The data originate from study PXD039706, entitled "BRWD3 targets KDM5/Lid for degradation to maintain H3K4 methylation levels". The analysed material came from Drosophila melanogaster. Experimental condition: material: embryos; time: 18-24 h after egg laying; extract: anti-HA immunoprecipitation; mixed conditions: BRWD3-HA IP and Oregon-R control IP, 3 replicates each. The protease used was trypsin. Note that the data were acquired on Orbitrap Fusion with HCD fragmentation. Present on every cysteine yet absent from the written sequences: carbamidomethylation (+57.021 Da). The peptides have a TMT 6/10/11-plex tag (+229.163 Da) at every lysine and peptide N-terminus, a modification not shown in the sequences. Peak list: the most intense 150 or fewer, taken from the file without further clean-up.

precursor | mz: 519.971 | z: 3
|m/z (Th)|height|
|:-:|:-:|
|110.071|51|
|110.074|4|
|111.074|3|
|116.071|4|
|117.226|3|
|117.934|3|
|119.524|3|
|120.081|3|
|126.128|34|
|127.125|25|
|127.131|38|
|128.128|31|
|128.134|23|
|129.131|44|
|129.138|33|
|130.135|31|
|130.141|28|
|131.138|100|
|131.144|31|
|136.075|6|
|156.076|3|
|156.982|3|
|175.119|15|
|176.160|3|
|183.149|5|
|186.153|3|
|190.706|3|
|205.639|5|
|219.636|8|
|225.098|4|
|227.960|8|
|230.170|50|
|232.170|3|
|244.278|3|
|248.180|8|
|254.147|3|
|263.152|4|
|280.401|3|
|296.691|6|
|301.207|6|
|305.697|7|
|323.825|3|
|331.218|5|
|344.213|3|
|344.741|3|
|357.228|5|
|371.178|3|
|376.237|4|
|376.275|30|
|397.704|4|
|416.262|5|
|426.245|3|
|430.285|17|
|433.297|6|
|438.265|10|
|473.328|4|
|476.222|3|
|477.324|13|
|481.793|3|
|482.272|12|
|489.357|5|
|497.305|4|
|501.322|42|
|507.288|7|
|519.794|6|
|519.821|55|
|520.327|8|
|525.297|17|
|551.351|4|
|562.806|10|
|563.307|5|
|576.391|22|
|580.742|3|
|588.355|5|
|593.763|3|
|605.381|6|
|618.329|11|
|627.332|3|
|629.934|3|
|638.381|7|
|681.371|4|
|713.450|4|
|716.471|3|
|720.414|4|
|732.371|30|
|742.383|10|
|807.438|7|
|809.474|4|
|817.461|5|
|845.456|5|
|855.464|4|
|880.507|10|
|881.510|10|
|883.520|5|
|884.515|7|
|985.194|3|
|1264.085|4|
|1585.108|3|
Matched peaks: 376.275 -> y1 +K, 477.324 -> y2 +T, 605.381 -> y3 +Q, 720.414 -> y4 +D, 807.438 -> y5 +S, 301.207 -> b1 +A, 438.265 -> b2 +H, 219.636 -> b2(2+), 525.297 -> b3 +S, 263.152 -> b3(2+), 638.381 -> b4 +I, 376.237 -> b5(2+) +L, 588.355 -> y3-17, 507.288 -> b3-18, 254.147 -> b3-18(2+), 497.305 -> a3, 110.071 -> H immonium, 230.170 -> whole tag, 126.128 -> reporter, 127.125 -> reporter, 127.131 -> reporter, 128.128 -> reporter, 128.134 -> reporter, 129.131 -> reporter, 129.138 -> reporter, 130.135 -> reporter, 130.141 -> reporter, 131.138 -> reporter, 131.144 -> reporter, 111.074 -> H immonium+i
ID: AHSILSDQTK [0.99]
Intensity explained: 58%
Cleavages seen: 9 of 9
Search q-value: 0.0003
Species: Drosophila melanogaster
Precursor neutral mass: 1556.891 Da